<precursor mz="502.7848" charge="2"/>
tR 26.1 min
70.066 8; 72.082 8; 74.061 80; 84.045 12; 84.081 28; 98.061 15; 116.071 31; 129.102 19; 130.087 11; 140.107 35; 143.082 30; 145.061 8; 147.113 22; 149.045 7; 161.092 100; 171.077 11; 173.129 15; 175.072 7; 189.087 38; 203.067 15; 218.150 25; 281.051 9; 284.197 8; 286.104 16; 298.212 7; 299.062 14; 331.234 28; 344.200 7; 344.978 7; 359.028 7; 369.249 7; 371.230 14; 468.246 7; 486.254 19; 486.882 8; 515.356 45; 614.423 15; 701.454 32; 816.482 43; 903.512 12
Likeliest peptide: TSDSVK(prop)LAK (0.90)
Calculated monoisotopic mass: 1003.5550 Da
Precursor error: +0.1 ppm
Precursor neutral mass: 1003.555 Da
Termini: one end was not made by the enzyme
Order taken from the database: none
What each peak is: immonium V (72.08) | a1 (74.06) | immonium K-NH3 (84.08) | y1-H2O (129.10) | y1-NH3 (130.09) | y1 (147.11) | a2 (161.09) | b2-H2O (171.08) | SD-CO internal (175.07) | b2 (189.09) | SD internal (203.07) | y2 (218.15) | VK(prop) internal (284.20) | b3-H2O (286.10) | K(prop)L internal (298.21) | y3 (331.23) | K(prop)LA internal (369.25) | SVK(prop) internal (371.23) | DSVK(prop) internal (486.25) | y4 (515.36) | y5 (614.42) | y6 (701.45) | y7 (816.48) | y8 (903.51)

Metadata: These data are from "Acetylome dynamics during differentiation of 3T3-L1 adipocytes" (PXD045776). The material is from Mus musculus. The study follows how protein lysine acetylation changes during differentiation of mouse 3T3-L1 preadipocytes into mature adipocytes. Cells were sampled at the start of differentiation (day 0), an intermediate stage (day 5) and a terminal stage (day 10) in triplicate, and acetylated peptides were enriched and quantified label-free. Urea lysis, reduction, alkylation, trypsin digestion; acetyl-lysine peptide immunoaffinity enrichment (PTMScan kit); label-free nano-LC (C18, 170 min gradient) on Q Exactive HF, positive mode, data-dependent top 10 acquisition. Conditions of this sample: strain: 3T3-L1; material: differentiating adipocyte cells; extract: acetyl-lysine peptide immunoaffinity enrichment. Enzyme: trypsin. Recorded on Q Exactive HF.